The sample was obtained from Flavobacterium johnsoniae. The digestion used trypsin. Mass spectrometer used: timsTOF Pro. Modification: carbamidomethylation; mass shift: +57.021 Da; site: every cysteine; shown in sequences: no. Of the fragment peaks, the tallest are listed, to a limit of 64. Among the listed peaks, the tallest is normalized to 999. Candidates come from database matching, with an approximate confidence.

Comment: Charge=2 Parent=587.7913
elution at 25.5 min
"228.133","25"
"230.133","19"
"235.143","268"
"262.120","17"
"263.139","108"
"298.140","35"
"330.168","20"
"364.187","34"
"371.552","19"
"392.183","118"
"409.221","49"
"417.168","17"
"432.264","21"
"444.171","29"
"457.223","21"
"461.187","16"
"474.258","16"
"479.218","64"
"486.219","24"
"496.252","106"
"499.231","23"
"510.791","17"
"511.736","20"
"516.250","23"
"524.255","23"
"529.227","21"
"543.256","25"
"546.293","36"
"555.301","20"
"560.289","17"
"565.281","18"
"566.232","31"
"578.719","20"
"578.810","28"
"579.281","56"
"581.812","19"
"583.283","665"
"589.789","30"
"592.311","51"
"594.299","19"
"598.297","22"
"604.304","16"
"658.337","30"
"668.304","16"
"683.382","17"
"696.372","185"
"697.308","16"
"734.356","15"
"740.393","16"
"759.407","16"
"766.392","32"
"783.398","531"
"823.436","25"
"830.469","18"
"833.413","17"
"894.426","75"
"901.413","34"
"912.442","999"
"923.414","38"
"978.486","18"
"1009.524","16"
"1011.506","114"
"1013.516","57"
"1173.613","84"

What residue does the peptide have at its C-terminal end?
That is arginine (R).

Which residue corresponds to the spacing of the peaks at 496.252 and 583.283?
The spacing comes out at 87.031. That corresponds to serine (S), residue mass 87.032.

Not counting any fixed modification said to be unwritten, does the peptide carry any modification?
No, there is none to report.

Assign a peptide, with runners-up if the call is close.
YVESLSSYAR - 0.99

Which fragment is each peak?
235.143: a2, 263.139: b2, 330.168: int ESL, 364.187: a3, 392.183: b3, 409.221: y3, 479.218: b4, 496.252: y4, 565.281: y5-H2O, 579.281: precursor-NH3^2+, 583.283: y5, 696.372: y6, 783.398: y7, 894.426: y8-H2O, 912.442: y8, 1011.506: y9

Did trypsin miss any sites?
None were missed.